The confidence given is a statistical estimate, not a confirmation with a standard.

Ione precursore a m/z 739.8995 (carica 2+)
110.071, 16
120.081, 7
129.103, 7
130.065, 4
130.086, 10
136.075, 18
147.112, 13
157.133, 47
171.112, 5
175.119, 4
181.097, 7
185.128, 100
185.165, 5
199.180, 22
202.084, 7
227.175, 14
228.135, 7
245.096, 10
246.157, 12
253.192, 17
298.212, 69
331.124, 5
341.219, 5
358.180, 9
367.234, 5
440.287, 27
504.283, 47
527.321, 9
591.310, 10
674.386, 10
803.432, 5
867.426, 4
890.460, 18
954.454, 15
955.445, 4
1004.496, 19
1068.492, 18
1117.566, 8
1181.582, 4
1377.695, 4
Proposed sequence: ALLLNSEFSPM[Oxidation]IK
Estimated confidence: 0.99
Mods: oxidation on M11
Chemical formula: C67H111N15O20S
Theoretical neutral mass: 1477.7851 Da
Error: -0.4 ppm
Matched intensity: 80%
Precursor neutral mass: 1477.784 Da
Ions assigned:
110.071, 16 ?
120.081, 7 imm. F
129.103, 7 y1-H2O
130.065, 4 ?
130.086, 10 y1-NH3
136.075, 18 ?
147.112, 13 y1
157.133, 47 a2
171.112, 5 ?
175.119, 4 ?
181.097, 7 ?
185.128, 100 b2
185.165, 5 ?
199.180, 22 internal LL-CO
202.084, 7 ?
227.175, 14 internal LL
228.135, 7 internal LN
245.096, 10 internal PM[Oxidation]
246.157, 12 ?
253.192, 17 ?
298.212, 69 b3
331.124, 5 internal NSE
341.219, 5 internal LLN
358.180, 9 internal PM[Oxidation]I
367.234, 5 ?
440.287, 27 y4-CH4SO
504.283, 47 y4
527.321, 9 ?
591.310, 10 y5
674.386, 10 y6-CH4SO
803.432, 5 y7-CH4SO
867.426, 4 y7
890.460, 18 y8-CH4SO
954.454, 15 y8
955.445, 4 ?
1004.496, 19 y9-CH4SO
1068.492, 18 y9
1117.566, 8 ?
1181.582, 4 y10
1377.695, 4 ?

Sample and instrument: Proteolysis was carried out with trypsin. Instrument for these spectra: Q Exactive. Charge deconvolution was applied to those fragments whose charge was readable.